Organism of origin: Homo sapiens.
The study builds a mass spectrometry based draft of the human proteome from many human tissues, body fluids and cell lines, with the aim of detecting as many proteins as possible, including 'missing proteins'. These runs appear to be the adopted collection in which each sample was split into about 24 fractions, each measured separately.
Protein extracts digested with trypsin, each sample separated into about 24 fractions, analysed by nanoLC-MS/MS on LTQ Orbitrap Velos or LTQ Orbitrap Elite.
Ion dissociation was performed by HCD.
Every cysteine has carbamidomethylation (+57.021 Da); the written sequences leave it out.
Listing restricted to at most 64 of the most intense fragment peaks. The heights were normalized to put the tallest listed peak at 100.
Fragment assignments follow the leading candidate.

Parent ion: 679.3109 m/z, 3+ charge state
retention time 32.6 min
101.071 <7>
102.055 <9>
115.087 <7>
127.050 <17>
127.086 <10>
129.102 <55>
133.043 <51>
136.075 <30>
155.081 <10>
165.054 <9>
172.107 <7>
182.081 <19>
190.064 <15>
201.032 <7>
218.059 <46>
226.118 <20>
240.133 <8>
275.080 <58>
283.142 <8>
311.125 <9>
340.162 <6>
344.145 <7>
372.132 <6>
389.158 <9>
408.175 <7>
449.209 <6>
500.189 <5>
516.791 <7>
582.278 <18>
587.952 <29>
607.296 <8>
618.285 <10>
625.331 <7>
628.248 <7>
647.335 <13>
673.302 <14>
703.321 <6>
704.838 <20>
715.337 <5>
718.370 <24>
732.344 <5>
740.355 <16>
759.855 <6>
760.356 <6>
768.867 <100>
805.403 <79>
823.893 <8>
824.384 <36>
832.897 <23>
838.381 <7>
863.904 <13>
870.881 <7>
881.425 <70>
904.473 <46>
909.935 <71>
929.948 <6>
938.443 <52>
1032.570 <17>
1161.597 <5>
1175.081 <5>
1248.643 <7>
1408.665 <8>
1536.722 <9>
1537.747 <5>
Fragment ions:
mz,ion
101.071,imm. Q
102.055,imm. E
127.086,internal-GP-CO
133.043,a1
155.081,internal-GP
190.064,a2
218.059,b2
226.118,internal-PQ
275.080,b3
283.142,internal-GPQ
340.162,internal-GGPQ
372.132,b4
500.189,b5
516.791,y9^2
587.952,y16^3
628.248,b7
647.335,y5
673.302,prec-H2O^3
704.838,y12^2
718.370,y6
740.355,y13^2
759.855,y14-H2O^2
760.356,y14-NH3^2
768.867,y14^2
805.403,y7
823.893,y15-H2O^2
824.384,y15-NH3^2
832.897,y15^2
881.425,y16^2
904.473,y8
909.935,y17^2
938.443,y18^2
1032.570,y9
1161.597,y10
1248.643,y11
1408.665,y12
1536.722,y14
Top hit: CGGPQGACSEKVSATREEL
Chance of being right: 99%
Modified residues: only the fixed ones | Molecular formula: C80H134N26O32S2 | Bonds covered: 14 of 18 | Organism: Homo sapiens | Stretches of unproven order: T15-L19